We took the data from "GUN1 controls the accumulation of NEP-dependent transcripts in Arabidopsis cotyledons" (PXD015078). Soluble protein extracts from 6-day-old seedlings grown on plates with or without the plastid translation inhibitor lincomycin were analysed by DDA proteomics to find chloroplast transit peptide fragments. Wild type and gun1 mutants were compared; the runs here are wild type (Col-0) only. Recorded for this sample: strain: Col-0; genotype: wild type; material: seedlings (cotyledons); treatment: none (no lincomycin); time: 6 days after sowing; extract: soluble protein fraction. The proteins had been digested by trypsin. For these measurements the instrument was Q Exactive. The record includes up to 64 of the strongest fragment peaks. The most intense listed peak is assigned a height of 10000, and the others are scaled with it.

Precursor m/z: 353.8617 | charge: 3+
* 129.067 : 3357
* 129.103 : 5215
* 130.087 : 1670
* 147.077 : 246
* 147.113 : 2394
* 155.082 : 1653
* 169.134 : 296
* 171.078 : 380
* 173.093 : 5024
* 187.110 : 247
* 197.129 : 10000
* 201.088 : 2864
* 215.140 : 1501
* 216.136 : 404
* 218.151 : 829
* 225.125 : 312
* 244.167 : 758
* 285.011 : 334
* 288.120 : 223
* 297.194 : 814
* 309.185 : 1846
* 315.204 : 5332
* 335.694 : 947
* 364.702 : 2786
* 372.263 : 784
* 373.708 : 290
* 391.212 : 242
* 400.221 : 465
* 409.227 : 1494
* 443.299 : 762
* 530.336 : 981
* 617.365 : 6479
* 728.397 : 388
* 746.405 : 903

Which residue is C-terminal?
It is lysine (K).

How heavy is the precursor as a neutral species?
By the relation M = (m/z − 1.00728) × 3, M is 1058.563 Da.

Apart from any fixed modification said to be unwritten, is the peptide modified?
Nope.

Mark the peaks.
y(1) at 147.113, y(2) at 218.151, y(3) at 315.204, y(4) at 443.299, y(5) at 530.336, y(6) at 617.365, y(6)(2+) at 309.185, y(7) at 746.405, y(7)(2+) at 373.708, y(8)(2+) at 409.227, y(1)-H2O at 129.103, y(1)-NH3 at 130.087, y(3)-H2O at 297.194, y(7)-H2O at 728.397, y(7)-H2O(2+) at 364.702, y(8)-H2O(2+) at 400.221, b(2)-H2O at 225.125, a(2) at 215.140, AE-CO internal at 173.093, AE internal at 201.088, SK internal at 216.136, AES internal at 288.120

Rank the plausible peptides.
EIAESSKPAK
Probability: 0.99
Competing matches: none found

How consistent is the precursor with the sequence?
Theory gives m/z 353.8609; the error is then +2.3 ppm.

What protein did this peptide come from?
Phosphoenolpyruvate carboxylase 1 (PPC1, Q9MAH0), residues 924 to 933; number of other genes with the same peptide: 1.